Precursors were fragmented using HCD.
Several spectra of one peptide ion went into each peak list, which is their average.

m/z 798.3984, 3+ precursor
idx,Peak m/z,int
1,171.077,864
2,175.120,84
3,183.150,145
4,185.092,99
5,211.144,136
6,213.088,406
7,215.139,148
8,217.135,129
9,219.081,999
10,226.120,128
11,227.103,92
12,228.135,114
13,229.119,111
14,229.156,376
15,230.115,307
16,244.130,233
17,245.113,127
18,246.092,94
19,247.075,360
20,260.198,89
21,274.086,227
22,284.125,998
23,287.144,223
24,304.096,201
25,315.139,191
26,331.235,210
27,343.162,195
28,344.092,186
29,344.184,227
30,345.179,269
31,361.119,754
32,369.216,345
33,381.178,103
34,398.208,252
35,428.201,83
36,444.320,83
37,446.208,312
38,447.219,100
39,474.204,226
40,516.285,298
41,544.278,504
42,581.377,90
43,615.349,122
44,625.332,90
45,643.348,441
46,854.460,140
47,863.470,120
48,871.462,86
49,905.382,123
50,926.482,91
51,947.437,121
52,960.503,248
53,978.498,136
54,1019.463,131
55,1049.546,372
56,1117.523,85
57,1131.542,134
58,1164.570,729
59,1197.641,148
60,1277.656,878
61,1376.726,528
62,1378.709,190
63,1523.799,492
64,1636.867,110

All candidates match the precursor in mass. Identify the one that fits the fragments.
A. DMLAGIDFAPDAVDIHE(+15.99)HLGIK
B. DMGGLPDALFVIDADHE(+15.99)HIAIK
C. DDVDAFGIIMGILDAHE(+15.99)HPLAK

It's B: DMGGLPDALFVIDADHE(+15.99)HIAIK. Matched b and y fragment ions: 2 for A, 18 for B and 1 for C.

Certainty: 0.99
Marked peaks:
183.150,int. LP-CO
185.092,int. PD-CO
211.144,int. LP
213.088,int. PD
219.081,a2
228.135,int. GGL
229.119,int. ID
246.092,int. MGG
247.075,b2
260.198,y2
284.125,int. PDA
304.096,b3
331.235,y3
361.119,b4
444.320,y4
446.208,a5
447.219,int. DALF
474.204,b5
544.278,int. PDALF
581.377,y5
643.348,int. PDALFV
854.460,y15(2+)
863.470,y7
960.503,y17(2+)
978.498,y8
1049.546,y9
1164.570,y10
1277.656,y11
1376.726,y12
1523.799,y13
1636.867,y14